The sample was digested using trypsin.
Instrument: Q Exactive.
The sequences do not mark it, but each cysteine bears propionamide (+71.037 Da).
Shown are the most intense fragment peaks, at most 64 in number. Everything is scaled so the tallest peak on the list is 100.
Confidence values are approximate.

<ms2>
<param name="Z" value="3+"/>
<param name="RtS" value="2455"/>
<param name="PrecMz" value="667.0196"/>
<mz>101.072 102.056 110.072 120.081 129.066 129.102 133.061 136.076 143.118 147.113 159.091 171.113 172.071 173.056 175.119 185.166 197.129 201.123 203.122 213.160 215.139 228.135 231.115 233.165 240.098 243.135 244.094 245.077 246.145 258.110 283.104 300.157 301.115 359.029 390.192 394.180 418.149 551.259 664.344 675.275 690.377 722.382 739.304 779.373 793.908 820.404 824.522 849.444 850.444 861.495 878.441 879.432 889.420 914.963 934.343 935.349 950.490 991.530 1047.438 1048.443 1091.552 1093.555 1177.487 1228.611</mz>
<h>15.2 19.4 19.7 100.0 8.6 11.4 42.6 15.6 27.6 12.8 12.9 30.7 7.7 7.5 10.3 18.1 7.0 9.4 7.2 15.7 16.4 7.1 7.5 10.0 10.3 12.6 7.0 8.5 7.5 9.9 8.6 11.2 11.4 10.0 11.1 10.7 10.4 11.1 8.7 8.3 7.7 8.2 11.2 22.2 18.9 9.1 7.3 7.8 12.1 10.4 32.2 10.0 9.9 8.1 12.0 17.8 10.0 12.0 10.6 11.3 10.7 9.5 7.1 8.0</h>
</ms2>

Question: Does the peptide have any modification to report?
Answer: No, none to report.

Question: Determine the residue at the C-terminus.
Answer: Lysine, K.

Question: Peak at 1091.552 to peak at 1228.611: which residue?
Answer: The spacing comes out at 137.059. That corresponds to histidine (H), residue mass 137.059.

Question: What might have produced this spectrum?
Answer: VAELSGLTHSAISTIEQDK 0.99

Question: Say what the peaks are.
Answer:
| m/z | ion |
|---|---|
| 101.072 | imm Q |
| 102.056 | imm E |
| 110.072 | imm H |
| 129.102 | y1-H2O |
| 143.118 | a2 |
| 147.113 | y1 |
| 171.113 | b2 |
| 300.157 | b3 |
| 390.192 | y3 |
| 793.908 | y15(2+) |
| 820.404 | y7 |
| 850.444 | y16(2+) |
| 914.963 | y17(2+) |
| 950.490 | y18(2+) |
| 1091.552 | y10 |
| 1228.611 | y11 |

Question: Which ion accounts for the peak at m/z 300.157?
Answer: The signal at m/z 300.157 is annotated b3: the first 3 residues (VAE), charge 1+.

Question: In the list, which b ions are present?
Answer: b2 and b3.